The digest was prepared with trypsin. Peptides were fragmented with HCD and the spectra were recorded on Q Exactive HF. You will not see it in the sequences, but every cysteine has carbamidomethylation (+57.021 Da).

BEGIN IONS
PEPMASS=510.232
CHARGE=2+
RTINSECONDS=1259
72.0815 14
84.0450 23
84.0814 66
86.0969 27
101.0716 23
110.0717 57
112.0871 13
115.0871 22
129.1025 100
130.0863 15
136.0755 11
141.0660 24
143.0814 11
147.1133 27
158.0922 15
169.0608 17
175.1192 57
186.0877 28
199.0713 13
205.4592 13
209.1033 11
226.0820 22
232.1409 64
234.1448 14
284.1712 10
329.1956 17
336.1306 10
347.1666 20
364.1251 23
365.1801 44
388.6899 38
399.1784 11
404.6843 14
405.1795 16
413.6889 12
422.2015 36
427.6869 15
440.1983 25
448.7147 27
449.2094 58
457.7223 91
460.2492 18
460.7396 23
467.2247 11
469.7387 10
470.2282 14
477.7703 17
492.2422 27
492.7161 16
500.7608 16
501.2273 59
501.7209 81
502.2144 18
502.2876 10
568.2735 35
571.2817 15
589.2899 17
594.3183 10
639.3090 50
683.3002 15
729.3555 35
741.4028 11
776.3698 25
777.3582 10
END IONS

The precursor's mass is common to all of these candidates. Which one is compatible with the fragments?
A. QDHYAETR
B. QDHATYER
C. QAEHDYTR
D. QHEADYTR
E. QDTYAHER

Candidate B, QDHATYER.

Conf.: 99%
What each peak is:
* 84.0450 = Imm-E-H2O
* 101.0716 = a1
* 110.0717 = Imm-H
* 112.0871 = Imm-R-NH3
* 136.0755 = Imm-Y
* 158.0922 = y1-NH3
* 175.1192 = y1
* 226.0820 = b2-H2O
* 364.1251 = b3-NH3
* 388.6899 = y6^2
* 467.2247 = y3
* 501.2273 = prec-H2O^2
* 501.7209 = prec-NH3^2
* 568.2735 = y4
* 639.3090 = y5
* 776.3698 = y6